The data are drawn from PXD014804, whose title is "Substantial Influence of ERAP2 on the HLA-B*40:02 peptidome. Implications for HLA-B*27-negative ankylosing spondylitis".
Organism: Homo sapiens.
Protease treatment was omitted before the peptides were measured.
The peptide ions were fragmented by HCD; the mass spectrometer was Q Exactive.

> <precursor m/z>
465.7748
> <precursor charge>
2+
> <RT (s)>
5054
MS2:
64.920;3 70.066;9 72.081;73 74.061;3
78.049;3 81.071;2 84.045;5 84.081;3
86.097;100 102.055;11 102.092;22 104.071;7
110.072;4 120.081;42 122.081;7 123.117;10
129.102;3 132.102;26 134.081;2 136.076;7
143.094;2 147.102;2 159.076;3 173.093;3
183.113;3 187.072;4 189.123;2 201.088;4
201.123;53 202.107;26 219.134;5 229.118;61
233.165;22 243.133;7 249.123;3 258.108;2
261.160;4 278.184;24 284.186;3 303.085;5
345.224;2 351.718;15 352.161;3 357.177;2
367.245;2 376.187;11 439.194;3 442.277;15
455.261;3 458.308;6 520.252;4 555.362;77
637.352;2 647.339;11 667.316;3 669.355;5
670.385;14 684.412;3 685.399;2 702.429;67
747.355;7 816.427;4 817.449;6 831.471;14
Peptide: VEFPLRGL, 60%; VEFPIRGL, 40%
Measured neutral mass: 929.535 Da
Interpreted peaks, taking the likeliest candidate:
70.066: P immonium
72.081: V immonium
84.045: E-H2O immonium
86.097: L/I immonium
102.055: E immonium
120.081: F immonium
132.102: y1
189.123: y2
201.123: a2
229.118: b2
278.184: y5 2+
345.224: y3
351.718: y6 2+
367.245: internal-PLR
376.187: b3
458.308: y4
555.362: y5
685.399: y6-NH3
702.429: y6
831.471: y7